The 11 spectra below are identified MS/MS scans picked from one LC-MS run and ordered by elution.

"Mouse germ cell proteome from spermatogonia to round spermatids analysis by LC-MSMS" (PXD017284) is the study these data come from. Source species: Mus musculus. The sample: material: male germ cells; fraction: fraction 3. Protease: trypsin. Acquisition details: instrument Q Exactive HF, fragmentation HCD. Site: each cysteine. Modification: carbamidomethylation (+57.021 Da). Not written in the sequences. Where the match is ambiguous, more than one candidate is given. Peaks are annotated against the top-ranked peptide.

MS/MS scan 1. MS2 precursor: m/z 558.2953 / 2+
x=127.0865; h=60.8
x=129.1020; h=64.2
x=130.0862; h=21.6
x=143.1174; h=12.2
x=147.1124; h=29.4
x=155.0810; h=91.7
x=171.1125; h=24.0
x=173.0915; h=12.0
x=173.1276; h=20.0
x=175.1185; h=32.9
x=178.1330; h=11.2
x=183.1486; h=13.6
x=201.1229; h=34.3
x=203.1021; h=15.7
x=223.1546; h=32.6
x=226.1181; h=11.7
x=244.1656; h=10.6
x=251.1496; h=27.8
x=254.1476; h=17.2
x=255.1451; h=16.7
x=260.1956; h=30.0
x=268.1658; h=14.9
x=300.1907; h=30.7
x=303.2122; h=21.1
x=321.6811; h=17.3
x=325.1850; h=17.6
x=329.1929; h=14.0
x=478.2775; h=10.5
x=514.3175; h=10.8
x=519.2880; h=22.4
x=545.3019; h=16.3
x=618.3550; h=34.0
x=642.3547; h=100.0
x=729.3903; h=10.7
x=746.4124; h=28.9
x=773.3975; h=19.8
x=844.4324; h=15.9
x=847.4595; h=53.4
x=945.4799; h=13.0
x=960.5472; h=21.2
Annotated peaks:
175.1185 y1
545.3019 y5
642.3547 y6
321.6811 y6^2
773.3975 y7
844.4324 y8
945.4799 y9
171.1125 b2
329.1929 y3-18
254.1476 b3-18
325.1850 b4-18
143.1174 a2
244.1656 a3
Putative peptide: VATAMPPTTAR
Probability correct: 0.90
Precursor mass error: -4.0 ppm; Explained intensity: 29%; Backbone bonds with an ion: 6 of 10

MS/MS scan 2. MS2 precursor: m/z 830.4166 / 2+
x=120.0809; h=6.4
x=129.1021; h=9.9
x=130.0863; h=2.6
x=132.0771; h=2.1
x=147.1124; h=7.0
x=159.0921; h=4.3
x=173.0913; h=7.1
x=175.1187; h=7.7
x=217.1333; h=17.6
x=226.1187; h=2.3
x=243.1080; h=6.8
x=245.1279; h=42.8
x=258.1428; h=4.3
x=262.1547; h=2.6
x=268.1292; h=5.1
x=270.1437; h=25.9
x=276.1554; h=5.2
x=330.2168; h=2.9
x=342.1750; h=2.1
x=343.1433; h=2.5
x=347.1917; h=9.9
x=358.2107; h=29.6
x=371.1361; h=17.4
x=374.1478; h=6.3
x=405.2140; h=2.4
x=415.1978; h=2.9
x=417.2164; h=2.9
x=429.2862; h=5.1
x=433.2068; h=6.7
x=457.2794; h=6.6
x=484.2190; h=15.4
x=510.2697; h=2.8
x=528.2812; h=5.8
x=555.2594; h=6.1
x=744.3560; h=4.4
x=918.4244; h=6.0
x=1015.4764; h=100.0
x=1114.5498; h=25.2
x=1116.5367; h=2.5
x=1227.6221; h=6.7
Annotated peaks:
175.1187 y1
417.2164 y4
744.3560 y7
918.4244 y9
1015.4764 y10
1114.5498 y11
1227.6221 y12
433.2068 b4
268.1292 b3-18
415.1978 b4-18
528.2812 b5-18
258.1428 a3
405.2140 a4
217.1333 int(PF-28)
243.1080 int(QGG)
245.1279 int(PF)
358.2107 int(PFI)
457.2794 int(PFIV)
120.0809 imm F
Putative peptide: STPFIVPSSPTEQGGR
Probability correct: 0.90
Precursor mass error: -4.7 ppm; Explained intensity: 67%; Backbone bonds with an ion: 7 of 15; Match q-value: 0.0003

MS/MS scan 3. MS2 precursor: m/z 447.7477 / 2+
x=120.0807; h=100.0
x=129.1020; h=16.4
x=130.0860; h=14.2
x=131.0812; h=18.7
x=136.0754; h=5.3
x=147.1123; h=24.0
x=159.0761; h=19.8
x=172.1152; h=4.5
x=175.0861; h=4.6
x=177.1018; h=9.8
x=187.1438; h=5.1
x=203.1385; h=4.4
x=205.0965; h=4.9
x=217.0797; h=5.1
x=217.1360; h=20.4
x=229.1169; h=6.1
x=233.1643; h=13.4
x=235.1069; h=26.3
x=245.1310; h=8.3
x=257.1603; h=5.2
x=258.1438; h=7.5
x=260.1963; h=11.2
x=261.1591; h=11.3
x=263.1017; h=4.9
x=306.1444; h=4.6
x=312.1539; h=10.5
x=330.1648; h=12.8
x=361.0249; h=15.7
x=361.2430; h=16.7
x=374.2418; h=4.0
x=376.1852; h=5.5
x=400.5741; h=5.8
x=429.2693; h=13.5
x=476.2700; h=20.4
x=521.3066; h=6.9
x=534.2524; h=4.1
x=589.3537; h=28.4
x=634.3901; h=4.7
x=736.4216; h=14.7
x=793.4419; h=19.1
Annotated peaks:
147.1123 y1
260.1963 y2
361.2430 y3
476.2700 y4
589.3537 y5
736.4216 y6
793.4419 y7
159.0761 b2
306.1444 b3
534.2524 b5
129.1020 y1-18
130.0860 y1-17
131.0812 a2
177.1018 int(GF-28)
205.0965 int(GF)
217.0797 int(DT)
229.1169 int(LD)
233.1643 int(FL-28)
261.1591 int(FL)
312.1539 int(LDT-18)
330.1648 int(LDT)
376.1852 int(FLD)
120.0807 imm F
Putative peptide: TGFLDTLK
Probability correct: 0.99
Precursor mass error: -5.6 ppm; Explained intensity: 73%; Backbone bonds with an ion: 7 of 7; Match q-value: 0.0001; Taxon: Mus musculus

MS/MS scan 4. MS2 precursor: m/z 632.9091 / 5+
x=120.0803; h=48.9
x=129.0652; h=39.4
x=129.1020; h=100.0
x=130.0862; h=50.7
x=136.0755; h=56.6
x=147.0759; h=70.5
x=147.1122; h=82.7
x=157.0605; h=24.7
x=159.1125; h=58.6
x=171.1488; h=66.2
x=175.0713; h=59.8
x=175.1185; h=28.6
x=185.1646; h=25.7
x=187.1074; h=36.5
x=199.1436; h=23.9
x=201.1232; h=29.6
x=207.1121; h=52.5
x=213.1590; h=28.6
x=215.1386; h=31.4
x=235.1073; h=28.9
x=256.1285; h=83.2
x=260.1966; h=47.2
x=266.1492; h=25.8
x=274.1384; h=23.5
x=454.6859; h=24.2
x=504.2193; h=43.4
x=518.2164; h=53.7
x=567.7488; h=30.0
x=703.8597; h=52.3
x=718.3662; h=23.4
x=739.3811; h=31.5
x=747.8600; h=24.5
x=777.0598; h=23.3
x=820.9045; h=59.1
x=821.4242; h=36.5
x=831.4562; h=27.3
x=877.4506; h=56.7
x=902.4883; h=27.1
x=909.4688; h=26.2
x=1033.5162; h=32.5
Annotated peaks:
147.1122 y1
260.1966 y2
703.8597 y12^2
739.3811 y13^2
820.9045 y14^2
877.4506 y15^2
175.0713 b2
274.1384 b3
129.1020 y1-18
130.0862 y1-17
157.0605 b2-18
256.1285 b3-18
147.0759 a2
159.1125 int(SV-28)
171.1488 int(VV-28)
185.1646 int(VL-28)
187.1074 int(SV)
199.1436 int(VV)
207.1121 int(YA-28)
213.1590 int(VL)
235.1073 int(YA)
136.0755 imm Y
Putative peptide: SSVVDDMVHSNHVLYAPGERPDHCVVIK
Probability correct: 0.90
Precursor mass error: -4.4 ppm; Explained intensity: 66%; Backbone bonds with an ion: 8 of 27; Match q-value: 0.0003; Taxon: Mus musculus

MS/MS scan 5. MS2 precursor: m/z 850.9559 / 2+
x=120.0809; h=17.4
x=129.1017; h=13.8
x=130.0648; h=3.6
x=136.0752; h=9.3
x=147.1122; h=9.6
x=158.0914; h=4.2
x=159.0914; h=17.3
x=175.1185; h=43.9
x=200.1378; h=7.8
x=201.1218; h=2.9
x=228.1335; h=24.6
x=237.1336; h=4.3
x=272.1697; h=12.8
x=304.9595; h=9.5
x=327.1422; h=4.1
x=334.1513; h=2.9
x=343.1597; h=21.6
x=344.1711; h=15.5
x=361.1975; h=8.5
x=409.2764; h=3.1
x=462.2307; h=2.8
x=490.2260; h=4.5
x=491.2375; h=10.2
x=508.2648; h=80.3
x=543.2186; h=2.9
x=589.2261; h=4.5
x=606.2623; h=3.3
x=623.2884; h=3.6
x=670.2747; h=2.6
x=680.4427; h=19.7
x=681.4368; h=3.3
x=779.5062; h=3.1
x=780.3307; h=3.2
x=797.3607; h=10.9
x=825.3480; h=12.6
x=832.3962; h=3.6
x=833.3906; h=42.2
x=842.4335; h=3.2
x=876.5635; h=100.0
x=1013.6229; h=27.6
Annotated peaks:
175.1185 y1
272.1697 y2
680.4427 y6
779.5062 y7
876.5635 y8
1013.6229 y9
589.2261 b5
825.3480 b7
158.0914 y1-17
327.1422 b3-18
670.2747 b6-18
237.1336 int(VH)
409.2764 int(VPVL)
159.0914 imm W
Putative peptide: WGTEDVHPVPVLVPR
Probability correct: 0.99
Precursor mass error: -4.3 ppm; Explained intensity: 45%; Backbone bonds with an ion: 7 of 14; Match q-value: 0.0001

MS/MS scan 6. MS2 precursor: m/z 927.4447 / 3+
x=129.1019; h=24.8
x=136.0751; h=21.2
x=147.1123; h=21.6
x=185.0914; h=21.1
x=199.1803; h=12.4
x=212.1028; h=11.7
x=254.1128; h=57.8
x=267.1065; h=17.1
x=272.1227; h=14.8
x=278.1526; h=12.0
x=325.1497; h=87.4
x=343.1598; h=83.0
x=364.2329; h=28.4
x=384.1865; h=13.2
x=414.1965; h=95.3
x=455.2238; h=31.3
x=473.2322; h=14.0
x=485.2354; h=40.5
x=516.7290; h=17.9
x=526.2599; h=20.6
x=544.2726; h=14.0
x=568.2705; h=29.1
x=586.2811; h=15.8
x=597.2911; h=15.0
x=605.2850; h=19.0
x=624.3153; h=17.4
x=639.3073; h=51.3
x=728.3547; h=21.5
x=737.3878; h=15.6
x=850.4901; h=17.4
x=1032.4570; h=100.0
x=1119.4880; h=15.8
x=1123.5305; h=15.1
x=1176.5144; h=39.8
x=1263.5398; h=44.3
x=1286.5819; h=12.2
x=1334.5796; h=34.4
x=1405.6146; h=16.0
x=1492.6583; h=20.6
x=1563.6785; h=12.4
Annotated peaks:
147.1123 y1
278.1526 y2
1123.5305 y10
1286.5819 y11
364.2329 b3
624.3153 b5
737.3878 b6
850.4901 b7
129.1019 y1-18
199.1803 a2
136.0751 imm Y
Putative peptide: LLHEMLLHYSQEYSSDADKELMK
Probability correct: 0.90
Precursor mass error: -2.7 ppm; Explained intensity: 17%; Backbone bonds with an ion: 8 of 22; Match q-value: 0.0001; Taxon: Mus musculus

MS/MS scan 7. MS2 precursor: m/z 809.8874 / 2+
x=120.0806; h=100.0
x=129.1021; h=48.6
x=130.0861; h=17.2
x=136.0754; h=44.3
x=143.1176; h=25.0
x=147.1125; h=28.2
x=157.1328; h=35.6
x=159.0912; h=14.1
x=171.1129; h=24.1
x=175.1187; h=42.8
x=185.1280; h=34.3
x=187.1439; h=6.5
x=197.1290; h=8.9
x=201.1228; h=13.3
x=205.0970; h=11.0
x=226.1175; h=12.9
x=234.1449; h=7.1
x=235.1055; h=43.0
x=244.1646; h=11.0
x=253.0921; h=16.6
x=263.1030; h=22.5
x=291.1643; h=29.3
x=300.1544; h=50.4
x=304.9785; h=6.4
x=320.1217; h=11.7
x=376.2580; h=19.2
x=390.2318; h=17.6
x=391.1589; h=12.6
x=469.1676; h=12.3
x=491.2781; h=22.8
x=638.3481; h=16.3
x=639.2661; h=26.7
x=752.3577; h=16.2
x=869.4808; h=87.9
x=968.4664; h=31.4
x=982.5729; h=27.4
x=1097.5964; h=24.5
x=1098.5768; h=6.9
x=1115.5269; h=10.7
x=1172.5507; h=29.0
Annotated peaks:
147.1125 y1
234.1449 y2
291.1643 y3
390.2318 y4
491.2781 y5
638.3481 y6
968.4664 y9
1115.5269 y10
1172.5507 y11
185.1280 b2
300.1544 b3
129.1021 y1-18
130.0861 y1-17
157.1328 a2
201.1228 int(TV)
205.0970 int(FG)
235.1055 int(FS)
263.1030 int(DF)
320.1217 int(DFG)
391.1589 int(NEF)
120.0806 imm F
Putative peptide: IADFGFSNEFTVGSK
Probability correct: 0.99
Precursor mass error: -4.5 ppm; Explained intensity: 58%; Backbone bonds with an ion: 11 of 14; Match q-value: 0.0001; Taxon: Mus musculus

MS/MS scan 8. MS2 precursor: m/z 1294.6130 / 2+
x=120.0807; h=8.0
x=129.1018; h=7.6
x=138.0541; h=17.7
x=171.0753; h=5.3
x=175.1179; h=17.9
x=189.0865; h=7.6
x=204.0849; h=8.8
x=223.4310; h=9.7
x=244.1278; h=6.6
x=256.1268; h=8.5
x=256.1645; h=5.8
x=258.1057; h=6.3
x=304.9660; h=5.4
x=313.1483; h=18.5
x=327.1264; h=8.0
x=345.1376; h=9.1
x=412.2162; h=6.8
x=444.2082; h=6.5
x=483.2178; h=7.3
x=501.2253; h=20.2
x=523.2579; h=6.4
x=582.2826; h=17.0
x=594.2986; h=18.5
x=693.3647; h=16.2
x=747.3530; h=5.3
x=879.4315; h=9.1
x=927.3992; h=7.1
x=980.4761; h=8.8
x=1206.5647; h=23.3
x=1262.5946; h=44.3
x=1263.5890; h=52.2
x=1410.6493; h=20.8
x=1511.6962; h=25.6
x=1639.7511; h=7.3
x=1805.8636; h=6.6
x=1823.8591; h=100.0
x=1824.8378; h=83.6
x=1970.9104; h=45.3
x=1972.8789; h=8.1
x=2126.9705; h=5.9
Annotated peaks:
175.1179 y1
523.2579 y5
594.2986 y6
693.3647 y7
879.4315 y9
980.4761 y10
1206.5647 y12
1263.5890 y13
1410.6493 y14
1511.6962 y15
1639.7511 y17
1823.8591 y19
1970.9104 y20
2126.9705 y22
189.0865 b2
1805.8636 y19-18
171.0753 b2-18
258.1057 b3-18
345.1376 b4-18
444.2082 b5-18
501.2253 b6-18
747.3530 b8-18
244.1278 int(SVG)
256.1645 int(VGV)
313.1483 int(PSGA)
120.0807 imm F
Putative peptide: STSSVGVFPSGATFGPETGEVAGSGFR
Probability correct: 0.99
Precursor mass error: -2.9 ppm; Explained intensity: 66%; Backbone bonds with an ion: 15 of 26; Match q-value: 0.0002; Taxon: Mus musculus

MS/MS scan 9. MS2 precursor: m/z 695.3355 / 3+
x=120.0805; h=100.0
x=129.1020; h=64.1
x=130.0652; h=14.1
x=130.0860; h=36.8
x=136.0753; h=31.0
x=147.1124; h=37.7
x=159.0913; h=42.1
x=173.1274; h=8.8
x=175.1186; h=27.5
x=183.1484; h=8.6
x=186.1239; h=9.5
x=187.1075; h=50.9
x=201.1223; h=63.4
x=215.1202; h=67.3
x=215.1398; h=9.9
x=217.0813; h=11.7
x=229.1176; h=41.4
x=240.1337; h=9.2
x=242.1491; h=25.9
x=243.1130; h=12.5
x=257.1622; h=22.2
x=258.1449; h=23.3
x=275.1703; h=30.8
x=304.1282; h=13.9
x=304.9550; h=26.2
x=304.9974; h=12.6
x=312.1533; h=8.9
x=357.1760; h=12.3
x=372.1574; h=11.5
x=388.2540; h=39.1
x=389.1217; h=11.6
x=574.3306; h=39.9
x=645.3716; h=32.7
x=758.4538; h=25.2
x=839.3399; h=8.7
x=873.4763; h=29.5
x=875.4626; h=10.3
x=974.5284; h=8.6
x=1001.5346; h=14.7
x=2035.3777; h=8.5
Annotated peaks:
147.1124 y1
275.1703 y2
388.2540 y3
574.3306 y4
645.3716 y5
758.4538 y6
873.4763 y7
1001.5346 y8
229.1176 b2
839.3399 b8
129.1020 y1-18
130.0860 y1-17
257.1622 y2-18
258.1449 y2-17
201.1223 a2
217.0813 int(ES)
242.1491 int(LQ)
357.1760 int(LQD)
120.0805 imm F
159.0913 imm W
Putative peptide: VESSFSSDMLQDLAWLQK
Probability correct: 0.99
Precursor mass error: -4.1 ppm; Explained intensity: 66%; Backbone bonds with an ion: 10 of 17; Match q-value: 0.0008; Taxon: Mus musculus

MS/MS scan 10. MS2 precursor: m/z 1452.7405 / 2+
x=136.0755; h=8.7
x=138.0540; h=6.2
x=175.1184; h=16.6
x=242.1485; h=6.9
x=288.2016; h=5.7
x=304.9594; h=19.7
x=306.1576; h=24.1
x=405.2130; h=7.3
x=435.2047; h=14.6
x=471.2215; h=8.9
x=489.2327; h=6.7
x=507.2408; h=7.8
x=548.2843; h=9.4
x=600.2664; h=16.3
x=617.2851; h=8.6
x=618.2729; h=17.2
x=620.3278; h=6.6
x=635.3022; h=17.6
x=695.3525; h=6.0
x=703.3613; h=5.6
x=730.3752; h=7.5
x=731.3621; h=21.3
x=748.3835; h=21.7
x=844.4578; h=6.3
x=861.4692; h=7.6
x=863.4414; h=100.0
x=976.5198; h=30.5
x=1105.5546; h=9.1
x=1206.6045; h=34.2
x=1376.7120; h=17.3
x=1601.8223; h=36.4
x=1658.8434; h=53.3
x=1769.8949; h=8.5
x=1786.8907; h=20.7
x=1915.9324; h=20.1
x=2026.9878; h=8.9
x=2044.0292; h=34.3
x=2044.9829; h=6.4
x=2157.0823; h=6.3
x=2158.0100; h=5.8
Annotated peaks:
175.1184 y1
306.1576 y2
435.2047 y3
548.2843 y4
695.3525 y5
863.4414 y7
976.5198 y8
1105.5546 y9
1206.6045 y10
1376.7120 y12
1601.8223 y14
1658.8434 y15
1786.8907 y16
1915.9324 y17
2044.0292 y18
2157.0823 y19
242.1485 b2
405.2130 b3
635.3022 b5
748.3835 b6
861.4692 b7
1769.8949 y16-17
2026.9878 y18-17
489.2327 b4-17
617.2851 b5-18
618.2729 b5-17
730.3752 b6-18
731.3621 b6-17
507.2408 int(LYTE)
136.0755 imm Y
Putative peptide: QLYTELIQEQGPQGLTELPAFIEMR
Probability correct: 0.99
Precursor mass error: -2.6 ppm; Explained intensity: 87%; Backbone bonds with an ion: 19 of 24; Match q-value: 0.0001; Taxon: Mus musculus

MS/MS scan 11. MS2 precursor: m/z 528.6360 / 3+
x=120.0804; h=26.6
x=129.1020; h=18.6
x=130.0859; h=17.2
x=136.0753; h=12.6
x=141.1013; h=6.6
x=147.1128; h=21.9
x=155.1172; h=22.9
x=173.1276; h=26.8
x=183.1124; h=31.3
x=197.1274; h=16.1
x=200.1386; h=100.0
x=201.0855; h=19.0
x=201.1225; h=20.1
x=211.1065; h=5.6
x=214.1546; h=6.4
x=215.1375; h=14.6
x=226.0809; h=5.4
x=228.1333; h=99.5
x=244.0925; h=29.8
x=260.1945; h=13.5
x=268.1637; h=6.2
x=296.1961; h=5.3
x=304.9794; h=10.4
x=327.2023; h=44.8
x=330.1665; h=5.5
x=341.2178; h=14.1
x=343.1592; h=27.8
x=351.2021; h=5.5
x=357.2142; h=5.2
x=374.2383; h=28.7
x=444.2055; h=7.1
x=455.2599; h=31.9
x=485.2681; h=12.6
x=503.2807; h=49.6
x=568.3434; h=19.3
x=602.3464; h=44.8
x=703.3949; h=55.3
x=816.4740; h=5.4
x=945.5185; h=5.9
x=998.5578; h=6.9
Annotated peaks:
147.1128 y1
260.1945 y2
374.2383 y3
503.2807 y4
602.3464 y5
703.3949 y6
816.4740 y7
945.5185 y8
228.1333 b2
327.2023 b3
455.2599 b4
568.3434 b5
129.1020 y1-18
130.0859 y1-17
357.2142 y3-17
485.2681 y4-18
998.5578 y9-18
211.1065 b2-17
200.1386 a2
173.1276 int(TV-28)
183.1124 int(TV-18)
197.1274 int(LT-18)
201.0855 int(AE)
201.1225 int(TV)
215.1375 int(LT)
226.0809 int(EN-18)
244.0925 int(EN)
330.1665 int(TVE)
341.2178 int(LVQ)
343.1592 int(VEN)
444.2055 int(TVEN)
Putative peptide: NLVQIAELTVENIK
Probability correct: 0.99
Precursor mass error: -4.3 ppm; Explained intensity: 89%; Backbone bonds with an ion: 12 of 13; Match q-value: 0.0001; Taxon: Mus musculus